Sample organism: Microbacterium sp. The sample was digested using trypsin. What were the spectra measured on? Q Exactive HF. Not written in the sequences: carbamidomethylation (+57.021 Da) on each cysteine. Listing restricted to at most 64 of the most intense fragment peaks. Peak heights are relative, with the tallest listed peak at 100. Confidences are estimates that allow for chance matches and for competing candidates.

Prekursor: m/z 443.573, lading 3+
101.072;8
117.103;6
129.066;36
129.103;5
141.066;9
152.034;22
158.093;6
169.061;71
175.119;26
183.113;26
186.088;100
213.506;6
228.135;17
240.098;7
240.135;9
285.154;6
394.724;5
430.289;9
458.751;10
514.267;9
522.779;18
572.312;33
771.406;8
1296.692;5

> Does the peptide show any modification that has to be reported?
No, nothing to report.

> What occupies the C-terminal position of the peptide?
The residue is arginine (R).

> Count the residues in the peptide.
12 residues.

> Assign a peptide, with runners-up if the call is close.
GQVQQAATDRVR
Probability correct: 99%

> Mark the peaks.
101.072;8 [immonium Q]
117.103;6 [?]
129.066;36 [?]
129.103;5 [?]
141.066;9 [?]
152.034;22 [?]
158.093;6 [a(2)]
169.061;71 [b(2)-NH3]
175.119;26 [y(1)]
183.113;26 [?]
186.088;100 [b(2)]
213.506;6 [?]
228.135;17 [int. QV]
240.098;7 [?]
240.135;9 [?]
285.154;6 [b(3)]
394.724;5 [y(7)++]
430.289;9 [y(3)]
458.751;10 [y(8)++]
514.267;9 [y(9)-NH3++]
522.779;18 [y(9)++]
572.312;33 [y(10)++]
771.406;8 [y(7)-NH3]
1296.692;5 [?]

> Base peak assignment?
mz=186.088; ion=b(2); description=the first 2 residues (GQ), charge 1+